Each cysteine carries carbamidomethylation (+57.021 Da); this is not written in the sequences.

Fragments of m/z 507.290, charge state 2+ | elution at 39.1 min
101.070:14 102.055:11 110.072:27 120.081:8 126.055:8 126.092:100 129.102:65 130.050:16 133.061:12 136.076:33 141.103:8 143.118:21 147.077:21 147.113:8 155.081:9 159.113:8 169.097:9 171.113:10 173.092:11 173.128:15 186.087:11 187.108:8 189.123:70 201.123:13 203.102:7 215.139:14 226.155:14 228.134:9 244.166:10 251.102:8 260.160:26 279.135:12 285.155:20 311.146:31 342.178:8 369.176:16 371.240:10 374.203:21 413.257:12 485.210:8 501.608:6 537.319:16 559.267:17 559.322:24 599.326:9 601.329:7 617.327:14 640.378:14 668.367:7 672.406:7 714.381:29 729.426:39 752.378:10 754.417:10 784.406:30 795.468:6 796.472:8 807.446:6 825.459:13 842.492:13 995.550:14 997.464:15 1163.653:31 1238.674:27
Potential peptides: {"NVAKGAVQGGL": "85%"}
Modified residues: none
Calculated monoisotopic mass: 1012.5665 Da
Share of listed intensity explained: 20%
Cleavages seen: 4 of 10
Protein: Perilipin-4 (Plin4, O88492)
Organism: Mus musculus
Residues the ladder does not order: N1-A3, G5-V7, Q8-G9, G10-L11
Peaks accounted for: 189.12 is y2+ +GL, 374.20 is y4+ +QG, 601.33 is y7+ +GAV, 729.43 is y8+ +K, 285.16 is b3+ +NVA, 640.38 is b7+, 825.46 is b9+ +QG, 171.11 is y2-H2O+, 228.13 is y3-H2O+, 807.45 is b9-H2O+, 101.07 is imm(Q)

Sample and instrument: Biological source: Mus musculus. Sample preparation did not include digestion with a protease. The mass spectrometer used for acquisition was Q Exactive.